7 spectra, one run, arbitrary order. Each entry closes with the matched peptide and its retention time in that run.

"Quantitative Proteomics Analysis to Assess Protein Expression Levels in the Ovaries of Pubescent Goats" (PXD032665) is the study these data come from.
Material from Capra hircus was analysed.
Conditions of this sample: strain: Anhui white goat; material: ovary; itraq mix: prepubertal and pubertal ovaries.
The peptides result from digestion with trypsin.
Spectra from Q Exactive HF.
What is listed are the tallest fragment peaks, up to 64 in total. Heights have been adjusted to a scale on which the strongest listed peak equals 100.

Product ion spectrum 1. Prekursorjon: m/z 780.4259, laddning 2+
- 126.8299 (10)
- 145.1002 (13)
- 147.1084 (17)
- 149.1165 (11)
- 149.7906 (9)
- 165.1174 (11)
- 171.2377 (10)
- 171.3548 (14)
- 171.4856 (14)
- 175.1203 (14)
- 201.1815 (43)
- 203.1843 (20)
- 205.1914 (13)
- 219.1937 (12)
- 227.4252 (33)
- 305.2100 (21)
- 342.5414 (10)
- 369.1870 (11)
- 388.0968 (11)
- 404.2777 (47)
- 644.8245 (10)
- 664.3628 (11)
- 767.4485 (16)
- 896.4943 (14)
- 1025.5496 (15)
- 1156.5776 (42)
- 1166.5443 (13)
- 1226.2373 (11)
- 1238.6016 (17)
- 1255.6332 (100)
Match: [+304.2054]-VMEEC[+57.0215]K[+304.2054]R [high, 98%]
Peak identities:
y1: 175.1203
b1: 404.2777
b3: 664.3628
y3: 767.4485
y4: 896.4943
y5: 1025.5496
y6: 1156.5776
RT: 23.9 min

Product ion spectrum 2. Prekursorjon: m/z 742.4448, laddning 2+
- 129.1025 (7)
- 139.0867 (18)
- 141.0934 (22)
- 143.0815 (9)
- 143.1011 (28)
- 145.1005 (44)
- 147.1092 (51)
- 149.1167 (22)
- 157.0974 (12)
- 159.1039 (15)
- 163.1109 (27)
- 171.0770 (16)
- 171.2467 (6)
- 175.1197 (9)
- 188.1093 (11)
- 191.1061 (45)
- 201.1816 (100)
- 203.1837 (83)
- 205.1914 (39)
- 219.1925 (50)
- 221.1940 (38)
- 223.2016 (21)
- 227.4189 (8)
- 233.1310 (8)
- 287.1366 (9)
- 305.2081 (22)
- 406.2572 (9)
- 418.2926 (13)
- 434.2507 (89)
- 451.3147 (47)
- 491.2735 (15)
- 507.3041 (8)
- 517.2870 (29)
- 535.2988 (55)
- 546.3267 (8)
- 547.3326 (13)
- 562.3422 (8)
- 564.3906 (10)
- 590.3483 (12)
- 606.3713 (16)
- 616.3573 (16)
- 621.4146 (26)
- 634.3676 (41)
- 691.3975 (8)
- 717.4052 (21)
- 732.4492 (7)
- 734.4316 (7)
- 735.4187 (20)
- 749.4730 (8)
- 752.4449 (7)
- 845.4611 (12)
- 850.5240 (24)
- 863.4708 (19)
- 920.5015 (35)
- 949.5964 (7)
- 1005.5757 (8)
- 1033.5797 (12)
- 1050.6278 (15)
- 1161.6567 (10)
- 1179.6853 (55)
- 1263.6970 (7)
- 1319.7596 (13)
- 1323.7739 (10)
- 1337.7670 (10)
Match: [+304.2054]-ETVTQGLK[+304.2054] [high, 99%]
Peak identities:
intact tag: 305.2081
a1: 406.2572
b1: 434.2507
y1: 451.3147
a2: 507.3041
b2-H2O: 517.2870
b2: 535.2988
y2: 564.3906
a3: 606.3713
b3-H2O: 616.3573
y3: 621.4146
b3: 634.3676
b4-H2O: 717.4052
y4-NH3: 732.4492
b4: 735.4187
y4: 749.4730
b5-H2O: 845.4611
y5: 850.5240
b5: 863.4708
b6: 920.5015
y6: 949.5964
a7: 1005.5757
b7: 1033.5797
y7: 1050.6278
RT: 30.6 min

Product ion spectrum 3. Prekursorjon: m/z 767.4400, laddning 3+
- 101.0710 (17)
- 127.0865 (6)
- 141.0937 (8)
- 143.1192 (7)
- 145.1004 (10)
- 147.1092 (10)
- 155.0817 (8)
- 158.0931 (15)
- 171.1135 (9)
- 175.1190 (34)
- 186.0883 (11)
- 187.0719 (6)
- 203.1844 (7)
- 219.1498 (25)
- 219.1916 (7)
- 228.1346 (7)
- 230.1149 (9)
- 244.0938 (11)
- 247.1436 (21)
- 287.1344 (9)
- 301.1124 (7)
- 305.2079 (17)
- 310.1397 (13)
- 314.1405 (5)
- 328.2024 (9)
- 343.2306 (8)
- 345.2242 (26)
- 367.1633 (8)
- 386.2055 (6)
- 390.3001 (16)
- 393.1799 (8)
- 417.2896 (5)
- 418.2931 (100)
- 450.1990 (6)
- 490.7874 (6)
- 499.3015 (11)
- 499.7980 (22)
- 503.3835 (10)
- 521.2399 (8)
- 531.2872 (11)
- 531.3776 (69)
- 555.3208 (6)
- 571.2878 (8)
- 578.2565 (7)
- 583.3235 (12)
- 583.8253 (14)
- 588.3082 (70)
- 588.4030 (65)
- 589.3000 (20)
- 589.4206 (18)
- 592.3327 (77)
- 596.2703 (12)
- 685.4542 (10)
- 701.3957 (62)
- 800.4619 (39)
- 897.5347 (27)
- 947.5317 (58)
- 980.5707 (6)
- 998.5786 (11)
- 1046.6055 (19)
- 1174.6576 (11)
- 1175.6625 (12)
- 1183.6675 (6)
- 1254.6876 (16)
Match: [+304.2054]-LLGPPDTQGAVFVLGGEGLR [fairly high, 90%]
Peak identities:
Q immonium: 101.0710
internal GP-CO: 127.0865
internal LG-CO: 143.1192
internal GP: 155.0817
y1-NH3: 158.0931
internal LG: 171.1135
y1: 175.1190
internal QG: 186.0883
internal GE: 187.0719
internal VF-CO: 219.1498
internal GAV: 228.1346
internal TQ: 230.1149
internal GGE: 244.0938
internal VF: 247.1436
internal TQG: 287.1344
internal GGEG: 301.1124
internal PPD: 310.1397
y3-NH3: 328.2024
y3: 345.2242
internal GPPD: 367.1633
a1: 390.3001
b1: 418.2931
a2: 503.3835
y5: 531.2872
b2: 531.3776
y6-NH3: 571.2878
y6: 588.3082
b3: 588.4030
internal PPDTQG: 596.2703
b4: 685.4542
y7: 701.3957
y8: 800.4619
b6: 897.5347
y9: 947.5317
b7-H2O: 980.5707
b7: 998.5786
y10: 1046.6055
y12: 1174.6576
y12 isotope: 1175.6625
b9: 1183.6675
b10: 1254.6876
RT: 57.0 min

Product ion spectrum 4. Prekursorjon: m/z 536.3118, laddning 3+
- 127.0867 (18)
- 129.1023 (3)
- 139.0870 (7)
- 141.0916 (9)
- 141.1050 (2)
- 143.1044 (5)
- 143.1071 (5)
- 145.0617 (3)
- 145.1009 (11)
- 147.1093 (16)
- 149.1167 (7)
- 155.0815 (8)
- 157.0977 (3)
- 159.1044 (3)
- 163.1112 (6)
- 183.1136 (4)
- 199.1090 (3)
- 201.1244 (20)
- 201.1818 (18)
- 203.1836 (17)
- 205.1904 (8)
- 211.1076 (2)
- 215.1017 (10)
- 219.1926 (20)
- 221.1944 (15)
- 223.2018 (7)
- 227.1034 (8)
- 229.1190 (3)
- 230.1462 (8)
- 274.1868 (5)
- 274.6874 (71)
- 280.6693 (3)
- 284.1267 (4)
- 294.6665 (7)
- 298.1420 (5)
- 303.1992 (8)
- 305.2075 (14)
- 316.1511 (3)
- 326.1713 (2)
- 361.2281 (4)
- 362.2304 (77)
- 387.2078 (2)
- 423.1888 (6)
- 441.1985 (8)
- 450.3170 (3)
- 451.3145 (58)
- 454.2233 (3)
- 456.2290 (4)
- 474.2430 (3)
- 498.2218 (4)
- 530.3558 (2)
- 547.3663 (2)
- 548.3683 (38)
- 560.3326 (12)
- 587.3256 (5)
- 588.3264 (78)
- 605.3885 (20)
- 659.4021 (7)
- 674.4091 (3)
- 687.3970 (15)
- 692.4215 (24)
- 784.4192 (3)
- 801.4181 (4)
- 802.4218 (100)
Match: [+304.2054]-GPEVDISGPK[+304.2054] [high, 99%]
Peak identities:
internal GP-CO: 127.0867
internal SG: 145.0617
internal GP: 155.0815
internal IS-H2O: 183.1136
internal IS: 201.1244
internal EV-H2O: 211.1076
internal VD: 215.1017
internal PE: 227.1034
internal EV: 229.1190
y2++: 274.6874
y3++: 303.1992
internal DIS: 316.1511
internal PEV: 326.1713
b1: 362.2304
internal PEVD: 441.1985
y1: 451.3145
y2-H2O: 530.3558
y2: 548.3683
a3: 560.3326
b3: 588.3264
y3: 605.3885
a4: 659.4021
y4-H2O: 674.4091
b4: 687.3970
y4: 692.4215
b5: 802.4218
RT: 32.8 min

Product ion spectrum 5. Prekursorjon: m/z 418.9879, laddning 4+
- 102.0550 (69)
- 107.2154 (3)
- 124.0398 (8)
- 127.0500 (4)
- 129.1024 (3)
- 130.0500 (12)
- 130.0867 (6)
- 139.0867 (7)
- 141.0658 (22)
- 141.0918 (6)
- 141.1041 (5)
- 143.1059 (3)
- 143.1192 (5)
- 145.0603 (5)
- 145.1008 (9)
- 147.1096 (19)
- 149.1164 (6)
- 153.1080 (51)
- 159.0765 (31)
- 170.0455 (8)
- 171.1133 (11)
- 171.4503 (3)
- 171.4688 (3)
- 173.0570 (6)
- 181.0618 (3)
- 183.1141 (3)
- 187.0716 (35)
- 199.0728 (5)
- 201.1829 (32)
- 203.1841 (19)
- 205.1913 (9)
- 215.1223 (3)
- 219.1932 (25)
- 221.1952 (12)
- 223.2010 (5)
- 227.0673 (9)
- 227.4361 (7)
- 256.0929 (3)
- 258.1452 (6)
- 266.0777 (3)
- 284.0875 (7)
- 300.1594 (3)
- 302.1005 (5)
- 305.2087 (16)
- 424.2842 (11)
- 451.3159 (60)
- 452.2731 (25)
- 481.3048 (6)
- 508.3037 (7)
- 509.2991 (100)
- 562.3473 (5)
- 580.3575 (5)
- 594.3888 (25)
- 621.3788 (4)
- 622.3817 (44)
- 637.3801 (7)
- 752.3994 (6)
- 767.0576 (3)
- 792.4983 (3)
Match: [+304.2054]-FGLLGEDGEK[+304.2054] [high, 99%]
Peak identities:
E immonium: 102.0550
intact tag: 305.2087
a1: 424.2842
y1: 451.3159
b1: 452.2731
a2: 481.3048
b2: 509.2991
y2-H2O: 562.3473
y2: 580.3575
a3: 594.3888
b3: 622.3817
y3: 637.3801
y4: 752.3994
b5: 792.4983
RT: 45.4 min

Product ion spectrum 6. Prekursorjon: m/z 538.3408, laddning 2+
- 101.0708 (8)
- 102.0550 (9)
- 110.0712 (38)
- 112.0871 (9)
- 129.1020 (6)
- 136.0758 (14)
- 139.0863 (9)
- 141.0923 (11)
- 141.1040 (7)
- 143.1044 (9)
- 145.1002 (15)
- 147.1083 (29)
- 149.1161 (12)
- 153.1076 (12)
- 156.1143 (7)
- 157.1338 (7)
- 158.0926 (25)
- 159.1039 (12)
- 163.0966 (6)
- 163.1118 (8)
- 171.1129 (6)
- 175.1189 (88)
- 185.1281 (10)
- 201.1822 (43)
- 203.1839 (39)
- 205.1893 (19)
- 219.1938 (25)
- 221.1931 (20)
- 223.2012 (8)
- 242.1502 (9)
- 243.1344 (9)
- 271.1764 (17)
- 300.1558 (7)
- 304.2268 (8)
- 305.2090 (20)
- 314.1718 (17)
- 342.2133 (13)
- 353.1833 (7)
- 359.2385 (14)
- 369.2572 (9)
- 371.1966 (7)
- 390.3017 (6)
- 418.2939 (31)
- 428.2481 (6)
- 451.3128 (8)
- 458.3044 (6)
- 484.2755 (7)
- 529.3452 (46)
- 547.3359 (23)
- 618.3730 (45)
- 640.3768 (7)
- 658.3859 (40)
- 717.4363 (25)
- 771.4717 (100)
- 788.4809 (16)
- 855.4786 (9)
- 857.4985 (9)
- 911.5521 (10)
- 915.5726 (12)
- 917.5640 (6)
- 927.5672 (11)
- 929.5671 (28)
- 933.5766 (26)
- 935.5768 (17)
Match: [+304.2054]-LEAVALR [high, 99%]
Peak identities:
E immonium: 102.0550
R-NH3 immonium: 112.0871
y1-NH3: 158.0926
y1: 175.1189
internal AVA: 242.1502
y2-NH3: 271.1764
internal EAV: 300.1558
intact tag: 305.2090
y3-NH3: 342.2133
y3: 359.2385
a1: 390.3017
b1: 418.2939
y4: 458.3044
y5: 529.3452
b2: 547.3359
b3: 618.3730
y6-H2O: 640.3768
y6: 658.3859
b4: 717.4363
b5: 788.4809
RT: 41.3 min

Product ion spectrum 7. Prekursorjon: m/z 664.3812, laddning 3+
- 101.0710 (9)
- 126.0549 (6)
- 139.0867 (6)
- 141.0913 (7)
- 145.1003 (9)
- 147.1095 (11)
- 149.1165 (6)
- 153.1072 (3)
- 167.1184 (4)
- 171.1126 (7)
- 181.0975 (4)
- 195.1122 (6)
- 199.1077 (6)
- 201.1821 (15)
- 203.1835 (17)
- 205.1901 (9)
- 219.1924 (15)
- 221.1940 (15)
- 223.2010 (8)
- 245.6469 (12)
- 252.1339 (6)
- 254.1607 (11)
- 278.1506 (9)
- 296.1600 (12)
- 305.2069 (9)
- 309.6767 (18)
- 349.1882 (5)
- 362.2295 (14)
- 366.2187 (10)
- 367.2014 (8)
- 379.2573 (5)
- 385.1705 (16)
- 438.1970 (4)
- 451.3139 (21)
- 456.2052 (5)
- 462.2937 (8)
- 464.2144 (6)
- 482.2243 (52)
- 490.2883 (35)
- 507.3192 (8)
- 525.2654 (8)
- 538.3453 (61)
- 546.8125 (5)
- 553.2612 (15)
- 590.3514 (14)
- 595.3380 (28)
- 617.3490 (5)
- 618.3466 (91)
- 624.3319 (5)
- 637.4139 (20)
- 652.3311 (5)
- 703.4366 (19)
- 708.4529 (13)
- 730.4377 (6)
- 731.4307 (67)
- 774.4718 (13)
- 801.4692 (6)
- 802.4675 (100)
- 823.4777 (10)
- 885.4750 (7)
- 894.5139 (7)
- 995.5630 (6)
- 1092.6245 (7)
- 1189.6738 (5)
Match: [+304.2054]-GQQLAPPTADAVSK[+304.2054] [high, 99%]
Peak identities:
Q immonium: 101.0710
internal PP-CO: 167.1184
internal AV: 171.1126
internal PT-H2O: 181.0975
internal PP: 195.1122
internal PT: 199.1077
internal PPT-H2O: 278.1506
internal PPT: 296.1600
b1: 362.2295
internal PTAD: 385.1705
y1: 451.3139
internal PTADA: 456.2052
a2: 462.2937
internal PPTAD: 482.2243
b2: 490.2883
y2: 538.3453
y8++: 546.8125
internal PPTADA: 553.2612
a3: 590.3514
y9++: 595.3380
b3: 618.3466
y3: 637.4139
a4: 703.4366
y4: 708.4529
b4: 731.4307
a5: 774.4718
b5: 802.4675
y5: 823.4777
y6: 894.5139
y7: 995.5630
y8: 1092.6245
y9: 1189.6738
RT: 33.6 min